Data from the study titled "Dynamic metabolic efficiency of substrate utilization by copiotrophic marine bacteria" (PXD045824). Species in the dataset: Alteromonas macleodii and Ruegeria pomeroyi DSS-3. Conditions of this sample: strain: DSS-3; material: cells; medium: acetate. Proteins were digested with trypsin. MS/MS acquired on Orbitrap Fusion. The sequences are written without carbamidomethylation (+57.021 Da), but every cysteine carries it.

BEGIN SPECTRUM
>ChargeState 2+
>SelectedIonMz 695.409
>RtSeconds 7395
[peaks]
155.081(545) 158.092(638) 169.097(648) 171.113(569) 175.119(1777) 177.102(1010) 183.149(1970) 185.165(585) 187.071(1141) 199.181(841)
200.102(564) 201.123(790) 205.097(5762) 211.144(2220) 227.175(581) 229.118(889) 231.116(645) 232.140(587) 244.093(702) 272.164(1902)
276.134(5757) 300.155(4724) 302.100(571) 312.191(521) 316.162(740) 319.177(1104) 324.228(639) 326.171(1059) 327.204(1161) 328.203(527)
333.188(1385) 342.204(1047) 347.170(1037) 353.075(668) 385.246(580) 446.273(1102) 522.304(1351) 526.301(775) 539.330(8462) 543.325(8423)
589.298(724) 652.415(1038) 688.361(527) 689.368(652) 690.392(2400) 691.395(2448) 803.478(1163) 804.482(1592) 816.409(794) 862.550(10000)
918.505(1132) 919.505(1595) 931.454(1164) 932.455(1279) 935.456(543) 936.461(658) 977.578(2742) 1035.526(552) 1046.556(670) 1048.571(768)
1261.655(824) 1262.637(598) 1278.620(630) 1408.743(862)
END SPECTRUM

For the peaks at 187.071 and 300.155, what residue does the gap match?
The step is 113.084; leucine or isoleucine (L/I) has residue mass 113.084 and matches it.

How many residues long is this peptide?
Residue count: 13.

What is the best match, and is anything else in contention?
ADLIDPLLPPGLR [0.99]

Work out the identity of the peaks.
175.12,y1 +R
539.33,y5
652.42,y6 +L
862.55,y8 +PL
977.58,y9 +D
187.07,b2 +AD
300.16,b3 +L
158.09,y1-NH3
522.30,y5-NH3
272.16,a3
324.23,int PLL
326.17,int IDP
342.20,int DLI
Likely also present: FGAAPTKFDVQDLFPLTGR [z=3] - b2 205.10, y2 232.14, b3 276.13, y3 333.19, b4 347.17, y4 446.27, y5 543.33, y6 690.39, y7 803.48, y8 918.51, b9 935.46, y9 1046.56